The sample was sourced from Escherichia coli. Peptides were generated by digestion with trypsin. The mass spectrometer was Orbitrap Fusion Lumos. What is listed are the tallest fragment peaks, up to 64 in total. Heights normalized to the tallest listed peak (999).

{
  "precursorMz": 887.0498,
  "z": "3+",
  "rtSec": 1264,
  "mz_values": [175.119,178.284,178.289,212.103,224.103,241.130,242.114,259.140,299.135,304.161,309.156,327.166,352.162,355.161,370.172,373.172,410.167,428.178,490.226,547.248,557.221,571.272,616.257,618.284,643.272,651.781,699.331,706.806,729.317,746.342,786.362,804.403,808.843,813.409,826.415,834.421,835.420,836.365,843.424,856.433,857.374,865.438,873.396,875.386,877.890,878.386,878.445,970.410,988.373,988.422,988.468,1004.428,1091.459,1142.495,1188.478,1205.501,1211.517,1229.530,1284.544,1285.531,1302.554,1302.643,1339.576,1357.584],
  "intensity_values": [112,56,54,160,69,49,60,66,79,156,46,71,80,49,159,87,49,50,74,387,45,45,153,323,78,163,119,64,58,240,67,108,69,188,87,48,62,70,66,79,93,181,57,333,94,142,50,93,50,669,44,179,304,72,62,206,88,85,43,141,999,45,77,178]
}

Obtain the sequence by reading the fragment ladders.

Neutral precursor mass: 2658.128 Da, from m/z 887.0498 at charge 3+.

y series, read from the C-terminus, beginning at water plus a proton (19.018):
y1 175.119: +156.101 = R
y2 304.161: +129.042 = E
y 490.226: +186.065 = a gap that may be W, or A + D, or E + G (this step gives no order)
y 547.248: +57.022 = G
y 618.284: +71.036 = A
y 746.342: +128.058 = Q
y 875.386: +129.044 = E
y 1004.428: +129.042 = E
y 1091.459: +87.031 = S
y 1205.501: +114.042 = N
y 1302.554: +97.053 = P
From the last y ion to the whole peptide (MH+): 1356.58 = a stretch of undetermined residues

Series: b; read from: N-terminus; start: a proton (1.007):
b 373.172: +372.165 = a mass that would fit W + W
b 571.272: +198.100 = a gap that may be P + T (this step gives no order)
b 699.331: +128.059 = Q
b 786.362: +87.031 = S
b 873.396: +87.034 = S
b 988.422: +115.026 = D
b 1142.495: +154.073 = a gap that may be G + P (this step gives no order)
b 1229.530: +87.035 = S
b 1357.584: +128.054 = Q

So far the sequence reads [gap 372.165][gap 198.100]QSSD[gap 154.073]SQPNSEEQAG[gap 186.065]ER, with masses in place of the unread parts.

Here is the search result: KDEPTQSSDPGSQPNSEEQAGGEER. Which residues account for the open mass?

372.165 Da is KDE, whose residues add up to 372.164.
198.100 Da is PT, whose residues add up to 198.100.
154.073 Da is PG, whose residues add up to 154.074.
186.065 Da is GE, whose residues add up to 186.064.
The peptide's calculated mass is 2658.128 Da.

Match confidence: very high, 99%
Matched peaks: 175.119 y1, 212.103 internal PN, 224.103 internal PGS-18, 242.114 internal PGS, 299.135 internal PNS, 304.161 y2, 309.156 internal PTQ-18, 327.166 internal PTQ, 355.161 b3-18, 370.172 internal PGSQ, 373.172 b3, 428.178 internal PNSE, 490.226 y4, 547.248 y5, 557.221 internal PNSEE, 571.272 b5, 616.257 internal PTQSSD, 618.284 y6, 643.272 y12-17^2+, 651.781 y12^2+, 699.331 b6, 706.806 y13-18^2+, 729.317 y7-17, 746.342 y7, 786.362 b7, 836.365 y16^2+, 857.374 y8-18, 873.396 b8, 875.386 y8, 970.410 b9-18, 988.422 b9, 1004.428 y9, 1091.459 y10, 1142.495 b11, 1188.478 y11-17, 1205.501 y11, 1211.517 b12-18, 1229.530 b12, 1284.544 y12-18, 1285.531 y12-17, 1302.554 y12, 1339.576 b13-18, 1357.584 b13